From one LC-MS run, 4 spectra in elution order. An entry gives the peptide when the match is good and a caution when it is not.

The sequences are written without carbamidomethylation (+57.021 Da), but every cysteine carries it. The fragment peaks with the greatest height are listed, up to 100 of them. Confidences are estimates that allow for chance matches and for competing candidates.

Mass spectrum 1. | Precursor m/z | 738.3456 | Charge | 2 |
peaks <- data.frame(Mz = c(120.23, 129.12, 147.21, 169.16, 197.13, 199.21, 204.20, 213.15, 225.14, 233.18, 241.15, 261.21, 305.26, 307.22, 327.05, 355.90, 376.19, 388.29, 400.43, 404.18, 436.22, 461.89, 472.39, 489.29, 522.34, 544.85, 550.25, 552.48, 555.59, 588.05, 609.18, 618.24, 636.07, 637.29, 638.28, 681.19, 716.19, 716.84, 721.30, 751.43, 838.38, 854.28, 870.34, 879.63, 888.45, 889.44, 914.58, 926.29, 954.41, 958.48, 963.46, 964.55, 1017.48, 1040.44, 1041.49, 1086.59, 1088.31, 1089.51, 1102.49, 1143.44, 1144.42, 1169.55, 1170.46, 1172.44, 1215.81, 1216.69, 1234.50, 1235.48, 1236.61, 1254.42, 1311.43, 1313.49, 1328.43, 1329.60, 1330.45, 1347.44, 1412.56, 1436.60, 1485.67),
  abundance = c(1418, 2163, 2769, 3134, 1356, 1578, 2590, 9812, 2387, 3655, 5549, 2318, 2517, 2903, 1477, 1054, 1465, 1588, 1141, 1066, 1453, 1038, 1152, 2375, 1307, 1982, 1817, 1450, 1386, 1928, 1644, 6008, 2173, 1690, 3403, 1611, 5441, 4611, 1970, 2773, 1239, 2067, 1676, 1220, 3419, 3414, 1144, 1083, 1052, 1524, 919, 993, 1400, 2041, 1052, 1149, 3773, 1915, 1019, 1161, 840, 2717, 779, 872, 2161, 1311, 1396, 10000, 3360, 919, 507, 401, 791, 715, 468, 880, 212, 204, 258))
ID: (+26)-TIFAEHISDECK - 75%
Fragment annotation: immonium F (120.23), y1-H2O (129.12), y1 (147.21), a2 (213.15), b2 (241.15), y2 (307.22), y6++ (376.19), b3 (388.29), y3 (436.22), y9++ (544.85), y10++ (618.24), y5 (638.28), y6 (751.43), b7 (838.38), y7 (888.45), y8 (1017.48), b9 (1040.44), b9 iso1 (1041.49), y9 (1088.31), b10 (1169.55), b10 iso1 (1170.46), y10 (1235.48), y10 iso1 (1236.61), b11 (1329.60), b11 iso1 (1330.45)

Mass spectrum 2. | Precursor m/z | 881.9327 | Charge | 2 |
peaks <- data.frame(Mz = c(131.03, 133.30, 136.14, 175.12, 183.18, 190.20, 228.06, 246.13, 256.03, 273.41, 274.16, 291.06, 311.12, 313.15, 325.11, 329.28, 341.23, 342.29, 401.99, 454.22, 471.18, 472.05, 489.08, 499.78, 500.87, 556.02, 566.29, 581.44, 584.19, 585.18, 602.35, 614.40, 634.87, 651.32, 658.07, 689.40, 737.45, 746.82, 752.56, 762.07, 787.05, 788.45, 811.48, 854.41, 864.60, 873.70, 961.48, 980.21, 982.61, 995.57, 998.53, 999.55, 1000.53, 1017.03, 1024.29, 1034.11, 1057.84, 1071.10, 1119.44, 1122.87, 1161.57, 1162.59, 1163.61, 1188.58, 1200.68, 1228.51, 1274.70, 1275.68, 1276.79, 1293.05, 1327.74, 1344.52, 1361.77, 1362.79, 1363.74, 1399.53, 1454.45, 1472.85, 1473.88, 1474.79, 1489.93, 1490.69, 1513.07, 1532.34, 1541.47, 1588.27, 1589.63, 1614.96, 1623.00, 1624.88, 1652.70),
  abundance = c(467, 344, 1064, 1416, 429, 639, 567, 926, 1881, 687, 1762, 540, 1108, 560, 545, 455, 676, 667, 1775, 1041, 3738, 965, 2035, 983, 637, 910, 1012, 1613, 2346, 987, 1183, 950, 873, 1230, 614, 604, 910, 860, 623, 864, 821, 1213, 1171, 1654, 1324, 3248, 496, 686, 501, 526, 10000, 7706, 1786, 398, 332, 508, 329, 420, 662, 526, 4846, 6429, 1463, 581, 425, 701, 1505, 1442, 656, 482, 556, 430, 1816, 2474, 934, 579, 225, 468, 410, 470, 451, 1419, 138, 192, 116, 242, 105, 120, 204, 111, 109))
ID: (ac)-ACQSIYPLHDVYVR - 90%
Calculated monoisotopic mass: 1761.8508 Da
Explained intensity: 48%
Taxon: Danio rerio
Fragment annotation: immonium Y (136.14), y1 (175.12), a2 (246.13), b2-H2O (256.03), y2 or b2 (274.16), b4-H2O (471.18), b4-H2O iso1 (472.05), b4 (489.08), y8++ (499.78), y9++ (581.44), b5-H2O (584.19), b5 (602.35), b10++ (614.40), y5 (651.32), y6 (788.45), y8 (998.53), y8 iso1 (999.55), y9 (1161.57), y10 (1274.70), y10 iso1 (1275.68), y11 (1361.77)

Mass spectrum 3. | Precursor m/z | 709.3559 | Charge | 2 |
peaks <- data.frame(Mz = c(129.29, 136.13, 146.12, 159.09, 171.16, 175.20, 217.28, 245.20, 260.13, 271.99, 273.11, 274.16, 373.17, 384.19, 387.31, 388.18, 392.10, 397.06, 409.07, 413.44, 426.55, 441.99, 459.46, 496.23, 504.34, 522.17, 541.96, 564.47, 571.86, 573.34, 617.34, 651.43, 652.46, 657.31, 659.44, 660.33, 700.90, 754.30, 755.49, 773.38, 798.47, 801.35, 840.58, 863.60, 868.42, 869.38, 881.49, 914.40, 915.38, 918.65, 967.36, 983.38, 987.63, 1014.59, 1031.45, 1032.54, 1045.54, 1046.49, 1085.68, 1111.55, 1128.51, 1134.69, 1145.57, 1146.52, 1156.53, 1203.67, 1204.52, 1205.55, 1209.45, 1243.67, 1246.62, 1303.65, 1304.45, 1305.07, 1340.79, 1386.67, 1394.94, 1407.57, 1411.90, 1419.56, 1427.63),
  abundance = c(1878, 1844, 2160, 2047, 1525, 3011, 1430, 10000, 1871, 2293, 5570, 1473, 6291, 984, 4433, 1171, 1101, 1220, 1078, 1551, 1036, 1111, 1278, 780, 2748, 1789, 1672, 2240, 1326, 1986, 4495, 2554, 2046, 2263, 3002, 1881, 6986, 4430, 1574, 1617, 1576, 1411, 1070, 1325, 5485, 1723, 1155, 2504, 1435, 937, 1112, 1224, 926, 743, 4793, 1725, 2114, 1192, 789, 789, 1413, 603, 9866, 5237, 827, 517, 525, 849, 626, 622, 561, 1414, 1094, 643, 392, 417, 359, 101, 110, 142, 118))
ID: (+26)-VFNYNHLMPTR - 70%
Fragment annotation: immonium Y (136.13), y1 (175.20), a2 (245.20), b2 (273.11), y3 (373.17), b3 (387.31), b3 iso1 (388.18), y4 (504.34), a4 (522.17), b9++ (571.86), y9++ (573.34), y5 (617.34), y6 (754.30), y6 iso1 (755.49), a6 (773.38), b6 (801.35), y7 (868.42), y7 iso1 (869.38), b7 (914.40), b7 iso1 (915.38), y8-NH3 (1014.59), y8 (1031.45), y8 iso1 (1032.54), b8 (1045.54), b8 iso1 (1046.49), y9-NH3 (1128.51), y9 (1145.57), y9 iso1 (1146.52), b10 (1243.67)

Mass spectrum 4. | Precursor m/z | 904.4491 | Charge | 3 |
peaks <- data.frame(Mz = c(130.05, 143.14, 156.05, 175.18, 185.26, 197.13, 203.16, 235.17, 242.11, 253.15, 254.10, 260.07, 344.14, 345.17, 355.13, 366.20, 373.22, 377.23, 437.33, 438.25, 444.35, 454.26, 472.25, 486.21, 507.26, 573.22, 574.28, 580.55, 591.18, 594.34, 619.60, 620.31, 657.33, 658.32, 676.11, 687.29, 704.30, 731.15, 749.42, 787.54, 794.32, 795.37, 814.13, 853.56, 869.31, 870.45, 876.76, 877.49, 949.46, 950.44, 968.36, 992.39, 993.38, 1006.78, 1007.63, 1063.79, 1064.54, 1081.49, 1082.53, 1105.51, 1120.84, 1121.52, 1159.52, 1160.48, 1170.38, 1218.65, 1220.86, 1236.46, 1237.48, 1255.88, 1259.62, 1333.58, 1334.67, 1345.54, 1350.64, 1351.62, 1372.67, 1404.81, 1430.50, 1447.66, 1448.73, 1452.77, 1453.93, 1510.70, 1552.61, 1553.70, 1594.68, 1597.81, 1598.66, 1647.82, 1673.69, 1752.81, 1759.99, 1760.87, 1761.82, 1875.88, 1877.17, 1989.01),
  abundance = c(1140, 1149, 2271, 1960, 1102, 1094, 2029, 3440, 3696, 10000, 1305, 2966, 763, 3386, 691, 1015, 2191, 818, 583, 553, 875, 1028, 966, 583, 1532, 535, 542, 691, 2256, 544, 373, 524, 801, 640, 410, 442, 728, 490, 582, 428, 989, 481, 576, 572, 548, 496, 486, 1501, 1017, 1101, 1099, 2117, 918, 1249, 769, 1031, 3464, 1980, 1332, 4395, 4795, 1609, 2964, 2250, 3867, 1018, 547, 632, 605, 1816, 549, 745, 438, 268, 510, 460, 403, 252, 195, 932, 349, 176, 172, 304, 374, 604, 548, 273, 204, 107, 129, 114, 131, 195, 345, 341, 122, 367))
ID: TTGIVLDSGDGVSHNVPIYEGYALPH - 99%
Calculated monoisotopic mass: 2710.3239 Da
Explained intensity: 50%
Taxon: Danio rerio
Fragment annotation: y1 (156.05), a2 (175.18), b2 (203.16), y2-H2O (235.17), b3-H2O (242.11), y2 (253.15), b3 (260.07), a4 (345.17), b4-H2O (355.13), y3 (366.20), b4 (373.22), y4 (437.33), a5 (444.35), b5-H2O (454.26), b5 (472.25), y6 (657.33), b8 (787.54), y8 (949.46), y19++ (1006.78), y20++ (1063.79), y21++ (1120.84), y10 (1159.52), y10 iso1 (1160.48), y22++ (1170.38), y12 (1372.67), b16 (1552.61), y16 (1752.81)

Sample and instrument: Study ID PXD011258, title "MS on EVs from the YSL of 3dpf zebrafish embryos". The analysed material came from Danio rerio. The sample: material: extracellular vesicles. The protease here was trypsin. MS2 spectra: HCD, acquired on LTQ Orbitrap. MS2 resolution: low (0.5 m/z tolerance).